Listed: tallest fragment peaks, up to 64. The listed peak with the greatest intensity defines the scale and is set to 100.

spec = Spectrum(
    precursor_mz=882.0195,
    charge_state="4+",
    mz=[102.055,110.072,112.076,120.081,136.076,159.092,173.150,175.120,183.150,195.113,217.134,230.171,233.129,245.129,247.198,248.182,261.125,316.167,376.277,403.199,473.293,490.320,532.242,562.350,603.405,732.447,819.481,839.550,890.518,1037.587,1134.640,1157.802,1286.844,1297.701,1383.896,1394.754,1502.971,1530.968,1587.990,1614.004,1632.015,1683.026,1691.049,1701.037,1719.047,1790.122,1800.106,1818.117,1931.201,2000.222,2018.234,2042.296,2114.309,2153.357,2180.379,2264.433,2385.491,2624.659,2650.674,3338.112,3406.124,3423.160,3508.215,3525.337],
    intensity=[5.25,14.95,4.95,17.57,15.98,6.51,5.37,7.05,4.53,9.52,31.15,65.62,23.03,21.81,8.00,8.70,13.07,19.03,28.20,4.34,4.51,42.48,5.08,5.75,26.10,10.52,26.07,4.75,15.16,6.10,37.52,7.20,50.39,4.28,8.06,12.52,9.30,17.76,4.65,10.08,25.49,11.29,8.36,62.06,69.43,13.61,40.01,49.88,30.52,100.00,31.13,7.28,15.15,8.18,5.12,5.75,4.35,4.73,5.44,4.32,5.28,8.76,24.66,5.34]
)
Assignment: [+229.1629]-K[+229.1629]K[+229.1629]NVEPFTSVLSLPYPFASEINK[+229.1629] (prob. 99%)
PTMs: a TMT 6/10/11-plex tag on the N-terminus, a TMT 6/10/11-plex tag on K1, a TMT 6/10/11-plex tag on K2 and a TMT 6/10/11-plex tag on K23
Precursor mass error: +0.7 ppm
Intensity explained: 84%
Bonds covered: 19 of 22
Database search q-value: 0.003
Protein match: Large ribosomal subunit protein uL1m (MRPL1, Q9BYD6)
Measured neutral mass: 3524.049 Da
Order taken from the database: K1-V4
What each peak is:
ion	m/z
imm E	102.055
imm F	120.081
imm Y	136.076
internal-PF-CO	217.134
cleaved tag	230.171
internal-PY-CO	233.129
internal-PF	245.129
internal-PY	261.125
internal-PFA	316.167
y1	376.277
internal-PFAS	403.199
y2-NH3	473.293
y2	490.320
internal-PFASE	532.242
y3	603.405
y4	732.447
y5	819.481
y6	890.518
y7	1037.587
y8	1134.640
b4	1157.802
b5	1286.844
y9	1297.701
b6	1383.896
y10	1394.754
a7	1502.971
b7	1530.968
b8-H2O	1614.004
b8	1632.015
a9	1691.049
b9-H2O	1701.037
b9	1719.047
a10	1790.122
b10-H2O	1800.106
b10	1818.117
b11	1931.201
b12-H2O	2000.222
b12	2018.234
b13-NH3	2114.309

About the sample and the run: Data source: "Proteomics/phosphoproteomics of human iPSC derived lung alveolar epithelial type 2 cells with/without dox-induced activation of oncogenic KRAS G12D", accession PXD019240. The specimen is from Homo sapiens. Conditions of this sample: strain: iPSC line with NKX2-1 GFP and SFTPC tdTomato reporters; material: iPSC-derived alveolar epithelial type 2 cells; genotype: doxycycline-inducible KRAS G12D in AAVS1; extract: whole proteome; tmt mix: doxycycline vs vehicle. Enzymatic digestion was performed using trypsin. These spectra were measured on Q Exactive HF-X. Charge deconvolution was applied to those fragments whose charge was readable.